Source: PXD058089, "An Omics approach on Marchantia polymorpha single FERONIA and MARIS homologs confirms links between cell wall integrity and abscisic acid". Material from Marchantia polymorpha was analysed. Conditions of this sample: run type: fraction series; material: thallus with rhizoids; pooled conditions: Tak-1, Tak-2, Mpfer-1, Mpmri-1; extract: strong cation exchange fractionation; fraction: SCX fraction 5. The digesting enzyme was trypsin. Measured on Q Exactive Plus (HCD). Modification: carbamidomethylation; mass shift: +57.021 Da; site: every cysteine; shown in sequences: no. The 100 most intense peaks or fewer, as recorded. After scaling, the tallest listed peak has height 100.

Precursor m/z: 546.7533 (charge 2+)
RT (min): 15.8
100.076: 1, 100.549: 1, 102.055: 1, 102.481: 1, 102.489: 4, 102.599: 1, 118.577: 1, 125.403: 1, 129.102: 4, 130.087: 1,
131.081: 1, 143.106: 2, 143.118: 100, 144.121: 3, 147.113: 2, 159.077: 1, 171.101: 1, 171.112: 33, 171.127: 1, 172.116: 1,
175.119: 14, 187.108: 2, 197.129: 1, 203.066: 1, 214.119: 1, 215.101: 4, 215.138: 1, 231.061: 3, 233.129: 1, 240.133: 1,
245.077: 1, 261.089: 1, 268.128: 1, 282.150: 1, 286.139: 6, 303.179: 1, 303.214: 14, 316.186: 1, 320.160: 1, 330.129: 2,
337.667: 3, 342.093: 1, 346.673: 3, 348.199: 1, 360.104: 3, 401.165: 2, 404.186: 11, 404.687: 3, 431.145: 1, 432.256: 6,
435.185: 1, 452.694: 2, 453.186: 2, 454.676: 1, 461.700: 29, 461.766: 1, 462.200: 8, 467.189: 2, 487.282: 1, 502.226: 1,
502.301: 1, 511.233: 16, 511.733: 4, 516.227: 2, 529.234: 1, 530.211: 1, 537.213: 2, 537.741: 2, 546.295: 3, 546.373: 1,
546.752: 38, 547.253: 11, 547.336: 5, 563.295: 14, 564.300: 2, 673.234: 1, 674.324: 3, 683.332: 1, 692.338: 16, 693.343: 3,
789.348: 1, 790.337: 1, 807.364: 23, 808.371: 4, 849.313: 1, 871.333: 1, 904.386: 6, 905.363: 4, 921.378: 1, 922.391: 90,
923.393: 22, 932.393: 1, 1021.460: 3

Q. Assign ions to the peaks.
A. 102.055 is immonium E; 143.118 is a2; 144.121 is a2 13C; 171.112 is b2; 172.116 is b2 13C; 175.119 is y1; 187.108 is int. VD-CO; 203.066 is int. DD-CO; 215.101 is int. VD; 231.061 is int. DD; 245.077 is int. DE; 261.089 is int. EM; 268.128 is b3-H2O; 282.150 is y4^2; 286.139 is b3; 303.214 is y2; 330.129 is int. VDD; 337.667 is y5-H2O^2; 342.093 is int. DDE-H2O; 346.673 is y5^2; 360.104 is int. DDE; 401.165 is b4; 404.186 is y6^2; 404.687 is y6^2 13C; 432.256 is y3; 452.694 is y7-H2O^2; 453.186 is y7-NH3^2; 461.700 is y7^2; 462.200 is y7^2 13C; 502.226 is y8-H2O^2; 511.233 is y8^2; 511.733 is y8^2 13C; 530.211 is b5; 537.741 is precursor-H2O^2; 546.752 is precursor^2; 547.253 is precursor^2 13C; 563.295 is y4; 564.300 is y4 13C; 674.324 is y5-H2O; 692.338 is y5; 693.343 is y5 13C; 789.348 is y6-H2O; 790.337 is y6-NH3; 807.364 is y6; 808.371 is y6 13C; 904.386 is y7-H2O; 905.363 is y7-NH3; 922.391 is y7; 923.393 is y7 13C; 1021.460 is y8

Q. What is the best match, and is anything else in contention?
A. AVDDEMEKR [firm, 99%]

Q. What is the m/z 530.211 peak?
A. Ion: b5. m/z: 530.211. Corresponds to the first 5 residues (AVDDE), charge 1+.

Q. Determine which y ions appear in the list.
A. y1, y2, y3, y4, y5, y6, y7 and y8.

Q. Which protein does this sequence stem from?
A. protein-disulfide reductase (Mp_3g20240, A0AAF6B2V3), residues 519 to 527 (other genes whose proteins hold it: 1).